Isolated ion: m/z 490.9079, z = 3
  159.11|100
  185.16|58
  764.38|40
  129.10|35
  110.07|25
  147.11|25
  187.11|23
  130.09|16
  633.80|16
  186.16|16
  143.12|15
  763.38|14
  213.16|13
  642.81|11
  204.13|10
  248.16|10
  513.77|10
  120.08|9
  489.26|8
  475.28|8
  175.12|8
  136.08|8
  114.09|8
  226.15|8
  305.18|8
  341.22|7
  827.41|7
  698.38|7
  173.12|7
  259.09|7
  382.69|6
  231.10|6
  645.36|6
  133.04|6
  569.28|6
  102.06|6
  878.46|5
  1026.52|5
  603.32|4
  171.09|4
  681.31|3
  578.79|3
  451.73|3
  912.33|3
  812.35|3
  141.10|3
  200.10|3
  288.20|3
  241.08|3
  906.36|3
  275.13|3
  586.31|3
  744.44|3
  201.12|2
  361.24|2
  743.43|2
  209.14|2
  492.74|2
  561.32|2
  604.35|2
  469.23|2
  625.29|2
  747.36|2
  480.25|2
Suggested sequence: SVEEAQEHAELTK
Confidence: secure
Could also be: none in contention
Precursor error: +1.4 ppm
Bonds covered: 8 of 12
Residues whose order the peaks leave open: S1-V2, A5-Q6, A9-E10
Peak labels: 102.06 is immonium E, 110.07 is immonium H, 129.10 is y1-18, 147.11 is y1, 159.11 is a2, 187.11 is b2, 248.16 is y2, 361.24 is y3, 469.23 is y8-18^2+, 513.77 is y9^2+, 561.32 is y5, 569.28 is y10-18^2+, 633.80 is y11-18^2+, 642.81 is y11^2+, 698.38 is y6, 827.41 is y7, 1026.52 is y9

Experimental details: The origin of the sample is Musa AAB Group. Experimental condition: material: fruit pulp; extract: phenol extraction, ammonium acetate precipitation, tryptic digest. The digesting enzyme was trypsin. Acquired on Q Exactive.